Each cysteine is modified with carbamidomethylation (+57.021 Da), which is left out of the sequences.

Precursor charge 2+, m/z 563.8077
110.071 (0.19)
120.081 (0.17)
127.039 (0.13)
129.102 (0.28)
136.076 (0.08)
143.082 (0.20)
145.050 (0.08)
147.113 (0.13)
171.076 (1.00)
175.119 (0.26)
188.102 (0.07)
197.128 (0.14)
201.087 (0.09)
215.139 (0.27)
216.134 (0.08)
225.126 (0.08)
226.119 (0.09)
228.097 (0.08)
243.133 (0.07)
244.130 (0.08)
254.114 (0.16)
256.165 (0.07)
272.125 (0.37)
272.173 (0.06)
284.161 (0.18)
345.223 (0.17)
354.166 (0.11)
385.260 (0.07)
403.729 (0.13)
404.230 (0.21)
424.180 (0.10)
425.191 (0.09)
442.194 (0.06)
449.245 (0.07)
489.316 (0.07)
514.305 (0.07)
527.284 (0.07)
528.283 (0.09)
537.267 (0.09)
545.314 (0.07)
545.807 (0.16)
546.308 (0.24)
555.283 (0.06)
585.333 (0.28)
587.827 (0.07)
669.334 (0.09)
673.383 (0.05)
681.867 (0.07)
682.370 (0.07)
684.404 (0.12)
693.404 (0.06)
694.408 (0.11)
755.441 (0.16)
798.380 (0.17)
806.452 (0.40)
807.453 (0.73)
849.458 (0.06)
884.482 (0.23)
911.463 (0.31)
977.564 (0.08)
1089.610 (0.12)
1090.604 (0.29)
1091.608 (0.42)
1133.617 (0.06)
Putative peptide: EIEAVAELPR
Chance of being right: 99%
Elemental formula: C49H83N13O17 | Calculated monoisotopic mass: 1125.6030 Da | Precursor mass error: -1.9 ppm | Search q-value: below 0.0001 | Protein match: Gasdermin C (GSDMC, Q2KJ26) | Organism: Bos taurus | Neutral mass: 1125.601 Da | Order not shown by the fragments: E1-I2
Matched peaks: y1+ at 175.119, a2+ at 215.139, b2-H2O+ at 225.126, b2+ at 243.133, y2+ at 272.173, y5-H2O++ at 284.161, b3-H2O+ at 354.166, y3+ at 385.260, y4+ at 514.305, y5+ at 585.333, y6+ at 684.404, y7+ at 755.441, y8+ at 884.482

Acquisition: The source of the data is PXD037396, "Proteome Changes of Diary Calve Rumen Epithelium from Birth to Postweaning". The specimen is from Bos taurus. Recorded for this sample: strain: Holstein; material: rumen epithelium. Protease: trypsin. Spectra were acquired by HCD fragmentation; the instrument was Q Exactive HF.